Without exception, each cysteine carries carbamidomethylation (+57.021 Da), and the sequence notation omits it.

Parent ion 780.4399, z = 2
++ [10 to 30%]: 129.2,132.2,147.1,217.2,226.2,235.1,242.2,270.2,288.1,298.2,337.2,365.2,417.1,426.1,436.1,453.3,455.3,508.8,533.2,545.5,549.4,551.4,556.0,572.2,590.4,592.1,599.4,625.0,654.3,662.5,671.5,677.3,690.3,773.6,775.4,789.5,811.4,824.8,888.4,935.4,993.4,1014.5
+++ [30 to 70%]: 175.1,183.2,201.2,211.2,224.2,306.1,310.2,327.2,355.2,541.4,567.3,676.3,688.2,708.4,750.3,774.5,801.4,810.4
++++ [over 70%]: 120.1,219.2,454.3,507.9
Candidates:
#1 GSPLVLKDPSLFSSL [99%]
Modified residues: none; Calculated mass: 1558.8607 Da; Mass error: +2.9 ppm; Share of listed intensity explained: 43%; Cleavages seen: 10 of 14; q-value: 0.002; Protein: Ankyrin repeat domain-containing protein 11 (Ankrd11, E9Q4F7); Protein positions: 504-518; Neutral mass: 1558.865 Da; Peptide ends: one end was not made by the enzyme; Residues the ladder does not order: G1-S2, K7-D8, P9-L11
Assignments: 120.1 imm F, 132.2 y1, 219.2 y2, 242.2 b3, 288.1 y3-H2O, 306.1 y3, 327.2 a4, 337.2 b4-H2O, 355.2 b4, 426.1 a5, 436.1 b5-H2O, 453.3 y4, 454.3 b5, 455.3 b5 iso1, 549.4 b6-H2O, 567.3 b6, 671.5 b13++, 708.4 y13++, 750.3 y7, 810.4 b8, 811.4 b8 iso1, 993.4 y9

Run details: Digestion of the proteins employed trypsin. The peptide ions were fragmented by HCD. Low-resolution MS/MS; allow 0.5 m/z on fragment masses.